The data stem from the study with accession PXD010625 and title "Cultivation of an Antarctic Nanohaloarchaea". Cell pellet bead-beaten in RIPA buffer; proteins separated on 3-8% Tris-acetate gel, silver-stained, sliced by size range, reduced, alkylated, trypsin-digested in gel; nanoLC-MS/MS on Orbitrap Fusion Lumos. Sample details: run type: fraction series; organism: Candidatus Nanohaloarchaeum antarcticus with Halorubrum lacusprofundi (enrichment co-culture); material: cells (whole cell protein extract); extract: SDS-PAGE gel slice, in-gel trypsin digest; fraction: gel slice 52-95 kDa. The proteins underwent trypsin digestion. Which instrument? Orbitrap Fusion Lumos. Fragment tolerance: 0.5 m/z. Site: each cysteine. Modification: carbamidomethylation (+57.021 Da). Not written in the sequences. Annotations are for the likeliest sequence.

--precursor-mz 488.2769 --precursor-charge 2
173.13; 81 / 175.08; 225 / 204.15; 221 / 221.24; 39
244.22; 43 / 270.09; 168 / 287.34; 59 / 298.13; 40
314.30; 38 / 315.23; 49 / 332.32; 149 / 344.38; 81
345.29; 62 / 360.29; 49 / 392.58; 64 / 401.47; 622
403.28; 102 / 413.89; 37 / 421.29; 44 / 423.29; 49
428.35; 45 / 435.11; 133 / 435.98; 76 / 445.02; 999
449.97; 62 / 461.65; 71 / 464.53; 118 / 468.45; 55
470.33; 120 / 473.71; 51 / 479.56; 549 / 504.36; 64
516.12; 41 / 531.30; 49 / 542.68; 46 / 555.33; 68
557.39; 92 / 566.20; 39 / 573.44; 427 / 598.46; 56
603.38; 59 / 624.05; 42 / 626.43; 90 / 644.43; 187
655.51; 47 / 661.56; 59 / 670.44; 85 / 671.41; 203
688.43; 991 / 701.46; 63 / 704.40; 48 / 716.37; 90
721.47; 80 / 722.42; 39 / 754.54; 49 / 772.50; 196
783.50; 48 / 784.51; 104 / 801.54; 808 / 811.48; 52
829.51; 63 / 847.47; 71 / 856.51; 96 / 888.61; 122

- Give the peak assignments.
  204.15 y2; 332.32 y3; 573.44 y5; 287.34 y5 2+; 688.43 y6; 801.54 y7; 401.47 y7 2+; 888.61 y8; 445.02 y8 2+; 175.08 b2; 403.28 b4; 531.30 b5; 644.43 b6; 772.50 b7; 829.51 b8; 315.23 y3-NH3; 428.35 y4-NH3; 670.44 y6-H2O; 671.41 y6-NH3; 783.50 y7-H2O; 784.51 y7-NH3; 270.09 b3-H2O; 626.43 b6-H2O; 754.54 b7-H2O; 811.48 b8-H2O; 479.56 prec-H2O 2+

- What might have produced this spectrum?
  SSLDKLQGK
Confidence in the match: 99%
Competing matches: none

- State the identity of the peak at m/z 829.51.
  It is b8 at m/z 829.51: the first 8 residues (SSLDKLQG), charge 1+.

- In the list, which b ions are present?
  b2, b4, b5, b6, b7 and b8.

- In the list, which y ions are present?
  y2, y3, y5, y6, y7 and y8.